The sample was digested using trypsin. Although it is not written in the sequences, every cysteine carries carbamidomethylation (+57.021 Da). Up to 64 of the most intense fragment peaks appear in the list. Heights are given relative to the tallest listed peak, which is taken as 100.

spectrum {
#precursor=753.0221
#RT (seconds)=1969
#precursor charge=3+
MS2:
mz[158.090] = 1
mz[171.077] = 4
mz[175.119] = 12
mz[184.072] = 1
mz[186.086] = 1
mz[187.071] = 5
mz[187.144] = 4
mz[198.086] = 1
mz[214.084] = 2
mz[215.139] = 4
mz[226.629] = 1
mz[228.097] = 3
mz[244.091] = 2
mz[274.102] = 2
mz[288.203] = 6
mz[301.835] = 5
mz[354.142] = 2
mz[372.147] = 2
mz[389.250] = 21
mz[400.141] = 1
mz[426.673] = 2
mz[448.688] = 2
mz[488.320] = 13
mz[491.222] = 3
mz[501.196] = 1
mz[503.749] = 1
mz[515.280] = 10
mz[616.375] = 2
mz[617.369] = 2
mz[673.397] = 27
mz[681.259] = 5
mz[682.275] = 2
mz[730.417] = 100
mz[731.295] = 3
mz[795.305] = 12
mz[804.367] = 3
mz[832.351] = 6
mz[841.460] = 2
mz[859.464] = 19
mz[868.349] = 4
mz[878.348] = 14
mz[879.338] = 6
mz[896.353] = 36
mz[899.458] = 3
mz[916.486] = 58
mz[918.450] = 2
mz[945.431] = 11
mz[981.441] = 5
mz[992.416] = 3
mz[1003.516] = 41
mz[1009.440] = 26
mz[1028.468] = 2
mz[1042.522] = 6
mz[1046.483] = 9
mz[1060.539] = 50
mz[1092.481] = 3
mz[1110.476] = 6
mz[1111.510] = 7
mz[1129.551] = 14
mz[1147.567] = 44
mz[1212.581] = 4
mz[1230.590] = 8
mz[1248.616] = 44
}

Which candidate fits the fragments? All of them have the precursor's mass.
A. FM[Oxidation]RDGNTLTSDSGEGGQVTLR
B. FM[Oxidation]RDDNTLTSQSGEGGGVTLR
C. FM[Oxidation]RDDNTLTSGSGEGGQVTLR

Chosen: C (FM[Oxidation]RDDNTLTSGSGEGGQVTLR).

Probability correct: 99%
Fragment ions:
y1-NH3 158.09
y1 175.12
internal GQ 186.09
internal GE 187.07
internal TL-CO 187.14
internal TL 215.14
internal GEG 244.09
internal SGE 274.10
y2 288.20
y3 389.25
b7(2+) 448.69
y4 488.32
y5 616.38
y6 673.40
b5 681.26
y7 730.42
b6 795.31
y8-H2O 841.46
y8 859.46
b7-H2O 878.35
b7-NH3 879.34
b7 896.35
y9-NH3 899.46
y9 916.49
a8 981.44
b8-NH3 992.42
y10 1003.52
b8 1009.44
y11-H2O 1042.52
y20-H2O(2+) 1046.48
y11 1060.54
b9-H2O 1092.48
b9 1110.48
y12-H2O 1129.55
y12 1147.57
y13-H2O 1230.59
y13 1248.62